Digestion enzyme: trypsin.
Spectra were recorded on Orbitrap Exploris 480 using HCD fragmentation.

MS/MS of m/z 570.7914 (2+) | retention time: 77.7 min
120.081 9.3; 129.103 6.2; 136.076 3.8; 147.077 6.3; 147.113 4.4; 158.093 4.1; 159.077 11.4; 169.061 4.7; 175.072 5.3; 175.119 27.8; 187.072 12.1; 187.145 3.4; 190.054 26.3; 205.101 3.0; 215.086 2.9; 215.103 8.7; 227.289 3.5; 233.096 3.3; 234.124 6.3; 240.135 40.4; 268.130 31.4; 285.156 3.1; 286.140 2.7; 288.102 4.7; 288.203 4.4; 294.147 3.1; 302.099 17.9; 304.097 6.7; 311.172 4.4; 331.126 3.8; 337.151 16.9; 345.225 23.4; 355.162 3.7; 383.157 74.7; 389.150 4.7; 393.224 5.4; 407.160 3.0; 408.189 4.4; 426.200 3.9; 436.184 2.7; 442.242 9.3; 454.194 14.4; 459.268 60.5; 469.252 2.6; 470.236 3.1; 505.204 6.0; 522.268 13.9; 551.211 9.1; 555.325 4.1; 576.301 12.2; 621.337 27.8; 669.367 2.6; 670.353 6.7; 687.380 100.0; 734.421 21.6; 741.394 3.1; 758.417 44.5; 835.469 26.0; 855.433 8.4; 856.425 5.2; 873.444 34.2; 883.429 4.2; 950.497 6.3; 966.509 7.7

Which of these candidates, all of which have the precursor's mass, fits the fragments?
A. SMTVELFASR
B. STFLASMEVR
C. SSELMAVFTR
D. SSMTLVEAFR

Select D (SSMTLVEAFR).

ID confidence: 0.99
Fragment matches:
  120.081 immonium F
  147.077 a2
  158.093 y1-NH3
  175.072 b2
  175.119 y1
  288.102 b3-H2O
  311.172 y5^2
  389.150 b4-H2O
  393.224 y3
  407.160 b4
  522.268 y4
  621.337 y5
  734.421 y6
  835.469 y7
  966.509 y8